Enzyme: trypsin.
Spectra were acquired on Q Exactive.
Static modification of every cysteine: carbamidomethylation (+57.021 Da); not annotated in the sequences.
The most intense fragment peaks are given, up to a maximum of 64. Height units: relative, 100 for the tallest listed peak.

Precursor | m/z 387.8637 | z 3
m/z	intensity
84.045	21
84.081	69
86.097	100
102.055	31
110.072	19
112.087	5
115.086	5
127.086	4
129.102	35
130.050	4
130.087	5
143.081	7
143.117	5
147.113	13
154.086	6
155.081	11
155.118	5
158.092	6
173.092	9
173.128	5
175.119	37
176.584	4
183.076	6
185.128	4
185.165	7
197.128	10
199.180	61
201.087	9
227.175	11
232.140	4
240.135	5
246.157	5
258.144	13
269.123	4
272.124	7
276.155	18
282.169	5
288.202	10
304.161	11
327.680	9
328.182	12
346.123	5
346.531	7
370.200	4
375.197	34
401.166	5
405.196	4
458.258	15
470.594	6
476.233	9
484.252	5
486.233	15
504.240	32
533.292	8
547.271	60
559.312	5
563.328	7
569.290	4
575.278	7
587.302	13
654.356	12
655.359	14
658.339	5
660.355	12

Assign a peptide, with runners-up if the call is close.
#1 KITDEAEAER - 0.99

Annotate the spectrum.
immonium E-H2O = 84.045 | immonium K-NH3 = 84.081 | immonium L/I = 86.097 | immonium E = 102.055 | immonium R-NH3 = 112.087 | y1-NH3 = 158.092 | y1 = 175.119 | int(AEA) = 272.124 | y2 = 304.161 | int(TDE) = 346.123 | y3 = 375.197 | y7-H2O++ = 401.166 | b4 = 458.258 | y4-H2O = 486.233 | y4 = 504.240 | b5-H2O = 569.290 | y5 = 575.278 | b5 = 587.302 | b6 = 658.339

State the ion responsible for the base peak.
m/z 86.097 is immonium L/I: the immonium ion of leucine or isoleucine.

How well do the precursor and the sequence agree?
A theoretical m/z of 387.8631 puts the error at +1.7 ppm.